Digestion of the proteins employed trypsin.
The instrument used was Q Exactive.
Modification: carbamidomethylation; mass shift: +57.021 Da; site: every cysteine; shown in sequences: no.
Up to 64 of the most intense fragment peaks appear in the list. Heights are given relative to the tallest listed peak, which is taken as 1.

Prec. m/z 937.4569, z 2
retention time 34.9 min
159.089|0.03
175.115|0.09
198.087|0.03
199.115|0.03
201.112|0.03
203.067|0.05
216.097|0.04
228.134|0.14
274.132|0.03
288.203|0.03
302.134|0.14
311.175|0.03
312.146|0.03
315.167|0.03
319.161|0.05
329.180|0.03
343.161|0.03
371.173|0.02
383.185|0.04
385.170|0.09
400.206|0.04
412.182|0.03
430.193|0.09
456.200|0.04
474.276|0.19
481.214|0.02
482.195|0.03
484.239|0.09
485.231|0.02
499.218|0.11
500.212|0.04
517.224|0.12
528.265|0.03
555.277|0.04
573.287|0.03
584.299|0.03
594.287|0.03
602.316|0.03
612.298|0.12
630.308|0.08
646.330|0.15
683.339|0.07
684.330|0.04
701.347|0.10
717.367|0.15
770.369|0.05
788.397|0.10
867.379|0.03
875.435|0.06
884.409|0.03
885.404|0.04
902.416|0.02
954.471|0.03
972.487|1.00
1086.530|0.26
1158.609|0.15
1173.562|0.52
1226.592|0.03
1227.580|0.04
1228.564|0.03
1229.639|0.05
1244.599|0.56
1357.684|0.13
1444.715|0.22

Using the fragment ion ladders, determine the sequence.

Taking the precursor at m/z 937.4569 with its charge of 2+, we get a neutral mass of 1872.899 Da.

Reading from the C-terminal end, the y series starts at water plus a proton (19.018):
y2 288.203: +269.185 = a gap that may be L/I + R (this step gives no order)
y ion 646.330: +358.127 = unidentified residues
y ion 717.367: +71.037 = A
y ion 788.397: +71.030 = A
y ion 875.435: +87.038 = S
y ion 972.487: +97.052 = P
y ion 1086.530: +114.043 = N
y ion 1173.562: +87.032 = S
y ion 1244.599: +71.037 = A
y ion 1357.684: +113.085 = L/I
y ion 1444.715: +87.031 = S
Going from the last y ion to the whole peptide (MH+): 429.19 = unidentified residues

b-ion series, N-terminus onward, starting at 1.007 (a proton):
b2 203.067: +202.060 = a gap that may be A + M, or D + S (this step gives no order)
b3 302.134: +99.067 = V
b4 430.193: +128.059 = Q
b5 517.224: +87.031 = S
b6 630.308: +113.084 = L/I
b7 701.347: +71.039 = A
b9 902.416: +201.069 = a gap that may be N + S (this step gives no order)

Result: [gap 202.060]VQSLASNPSAA[gap 358.127][gap 269.185], incomplete where a mass is shown. L is written for L/I.

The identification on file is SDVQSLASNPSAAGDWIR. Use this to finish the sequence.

202.060: SD, 202.059 by calculation
358.127: GDW, 358.128 by calculation
269.185: IR, 269.185 by calculation
Its calculated mass is 1872.897 Da, and the precursor gives 1872.899.

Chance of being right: 99%
Fragment assignments:
y2: 288.203
y5: 646.330
y6: 717.367
y7: 788.397
y8: 875.435
y9: 972.487
y10: 1086.530
y11: 1173.562
y12: 1244.599
y13: 1357.684
y14: 1444.715
b2: 203.067
b3: 302.134
b4: 430.193
b5: 517.224
b6: 630.308
b7: 701.347
b9: 902.416
y9-H2O: 954.471
y12-H2O: 1226.592
y12-NH3: 1227.580
b4-H2O: 412.182
b5-H2O: 499.218
b6-H2O: 612.298
b7-H2O: 683.339
b8-H2O: 770.369
b9-H2O: 884.409
a6: 602.316
internal-QS-H2O: 198.087
internal-QS: 216.097
internal-VQ: 228.134
internal-VQS: 315.167
internal-QSL: 329.180
internal-DVQ: 343.161
imm W: 159.089